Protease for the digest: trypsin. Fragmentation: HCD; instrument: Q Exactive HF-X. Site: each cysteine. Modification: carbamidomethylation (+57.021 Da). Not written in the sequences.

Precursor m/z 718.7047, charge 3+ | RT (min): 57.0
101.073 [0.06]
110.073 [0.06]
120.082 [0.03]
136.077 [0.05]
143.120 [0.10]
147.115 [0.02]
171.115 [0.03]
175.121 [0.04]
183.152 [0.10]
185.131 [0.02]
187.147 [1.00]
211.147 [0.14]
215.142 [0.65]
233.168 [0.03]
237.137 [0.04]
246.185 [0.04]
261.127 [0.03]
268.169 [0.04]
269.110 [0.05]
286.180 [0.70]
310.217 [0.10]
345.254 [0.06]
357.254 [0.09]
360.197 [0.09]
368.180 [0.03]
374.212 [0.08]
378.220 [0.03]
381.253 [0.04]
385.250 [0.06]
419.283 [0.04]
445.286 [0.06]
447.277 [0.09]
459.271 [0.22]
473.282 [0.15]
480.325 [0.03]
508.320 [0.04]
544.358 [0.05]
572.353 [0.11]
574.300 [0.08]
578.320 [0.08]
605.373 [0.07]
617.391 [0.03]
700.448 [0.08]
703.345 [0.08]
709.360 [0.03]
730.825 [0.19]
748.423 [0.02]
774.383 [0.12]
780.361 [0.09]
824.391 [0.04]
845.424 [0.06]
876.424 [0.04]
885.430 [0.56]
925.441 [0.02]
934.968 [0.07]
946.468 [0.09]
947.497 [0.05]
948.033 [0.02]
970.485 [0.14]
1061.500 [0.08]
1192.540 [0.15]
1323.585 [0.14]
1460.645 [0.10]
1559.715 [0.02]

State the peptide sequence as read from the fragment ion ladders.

The precursor m/z of 718.7047 at charge 3+ translates to a neutral mass of 2153.092 Da.

The y series goes from the C-terminus, and its starting value is water plus a proton (19.018):
y1 175.121: +156.103 = R
y 459.271: +284.150 = a gap that could be Q + R
y 574.300: +115.029 = D
y 703.345: +129.045 = E
y 774.383: +71.038 = A
y 845.424: +71.041 = A
y 946.468: +101.044 = T
y 1061.500: +115.032 = D
y 1192.540: +131.040 = M
y 1323.585: +131.045 = M
y 1460.645: +137.060 = H
y 1559.715: +99.070 = V
Final y -> MH+: 594.38 = a gap (residues unknown)

The b ions, taken from the N-terminus, build up from a proton (1.007):
b2 215.142: +214.135 = a gap that could be L/I + T
b3 286.180: +71.038 = A
b4 385.250: +99.070 = V

Between the cleavages of b 385.250 and y 1559.715, by the precursor mass: 210.14 = a gap that could be L/I + P

Result: {214.135}AV{210.14}VHMMDTAAED{284.150}R, incomplete where a mass is shown.

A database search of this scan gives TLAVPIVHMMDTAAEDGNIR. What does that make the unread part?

TL accounts for the 214.135 gap (calc. 214.132).
PI accounts for the 210.14 gap (calc. 210.137).
GNI accounts for the 284.150 gap (calc. 284.148).
Its calculated mass is 2153.061 Da, and the precursor gives 2153.092.

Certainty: 0.99
Ions assigned: 175.121: y1 +R, 459.271: y4 +GNI, 574.300: y5 +D, 703.345: y6 +E, 774.383: y7 +A, 845.424: y8 +A, 946.468: y9 +T, 1061.500: y10 +D, 1192.540: y11 +M, 1323.585: y12 +M, 1460.645: y13 +H, 730.825: y13(2+), 1559.715: y14 +V, 780.361: y14(2+), 885.430: y16(2+) +PI, 934.968: y17(2+) +V, 970.485: y18(2+) +A, 215.142: b2 +TL, 286.180: b3 +A, 385.250: b4 +V, 876.424: y16-18(2+), 268.169: b3-18, 925.441: b18-17(2+), 187.147: a2, 357.254: a4, 143.120: internal AV-28, 171.115: internal AV, 183.152: internal PI-28, 185.131: internal LA, 211.147: internal PI, 237.137: internal VH, 269.110: internal HM, 310.217: internal VPI, 368.180: internal VHM, 381.253: internal LAVP, 447.277: internal PIVH, 578.320: internal PIVHM, 709.360: internal PIVHMM, 110.073: imm. H